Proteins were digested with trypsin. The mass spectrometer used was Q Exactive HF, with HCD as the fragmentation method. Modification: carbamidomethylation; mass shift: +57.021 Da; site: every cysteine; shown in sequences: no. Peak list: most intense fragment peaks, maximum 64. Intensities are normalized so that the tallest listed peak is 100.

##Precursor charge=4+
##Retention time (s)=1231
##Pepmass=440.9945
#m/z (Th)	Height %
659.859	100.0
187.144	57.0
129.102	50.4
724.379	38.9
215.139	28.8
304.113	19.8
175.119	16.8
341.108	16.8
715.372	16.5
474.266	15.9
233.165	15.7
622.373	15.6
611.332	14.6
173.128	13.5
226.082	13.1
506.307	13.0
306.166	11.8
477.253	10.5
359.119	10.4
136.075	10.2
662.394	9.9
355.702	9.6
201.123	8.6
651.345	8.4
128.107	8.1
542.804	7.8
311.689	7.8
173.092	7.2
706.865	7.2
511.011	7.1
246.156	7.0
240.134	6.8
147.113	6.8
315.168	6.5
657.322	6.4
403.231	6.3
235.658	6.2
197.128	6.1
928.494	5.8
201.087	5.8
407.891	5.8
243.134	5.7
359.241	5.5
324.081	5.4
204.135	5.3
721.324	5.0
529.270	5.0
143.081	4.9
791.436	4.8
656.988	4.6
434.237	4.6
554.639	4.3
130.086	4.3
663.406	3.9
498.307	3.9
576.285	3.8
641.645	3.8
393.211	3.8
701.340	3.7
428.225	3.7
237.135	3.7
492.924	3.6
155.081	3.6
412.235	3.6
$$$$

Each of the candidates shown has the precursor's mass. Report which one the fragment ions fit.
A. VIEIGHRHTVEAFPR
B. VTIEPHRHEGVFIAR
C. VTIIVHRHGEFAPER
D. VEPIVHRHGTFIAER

B, that is, VTIEPHRHEGVFIAR.

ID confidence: 99%
What each peak is: 173.13: a2; 175.12: y1; 201.12: b2; 246.16: y2; 359.24: y3; 407.89: y10+++; 477.25: b8-NH3++; 506.31: y4; 542.80: y9++; 554.64: y14+++; 611.33: y10++; 651.35: y11-NH3++; 657.32: internal PHRHE; 659.86: y11++; 662.39: y6; 715.37: y12-H2O++; 724.38: y12++; 791.44: y7; 928.49: y8